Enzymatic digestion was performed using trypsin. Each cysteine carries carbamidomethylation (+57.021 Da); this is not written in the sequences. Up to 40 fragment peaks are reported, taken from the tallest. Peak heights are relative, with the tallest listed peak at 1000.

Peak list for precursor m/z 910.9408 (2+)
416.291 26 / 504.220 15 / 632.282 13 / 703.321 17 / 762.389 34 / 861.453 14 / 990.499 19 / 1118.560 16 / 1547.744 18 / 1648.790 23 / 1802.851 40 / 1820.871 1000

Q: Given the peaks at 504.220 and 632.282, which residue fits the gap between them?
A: The gap is 128.062, which matches glutamine (Q), residue mass 128.059.

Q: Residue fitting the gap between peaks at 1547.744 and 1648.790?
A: A gap of 101.046 fits threonine (T), residue mass 101.048.

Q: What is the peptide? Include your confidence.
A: TATTEQAQEVCADIRK
Conf.: 99%

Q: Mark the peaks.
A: {"precursor": 1820.871, "y6": 762.389, "y3": 416.291, "y14": 1648.790, "y8": 990.499, "y13": 1547.744, "b7": 703.321, "y9": 1118.560, "b5": 504.220, "y7": 861.453, "b6": 632.282}

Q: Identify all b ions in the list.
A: b5, b6 and b7.

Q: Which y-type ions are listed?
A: y3, y6, y7, y8, y9, y13 and y14.

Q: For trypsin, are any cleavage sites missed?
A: Missed sites: 1, after R15.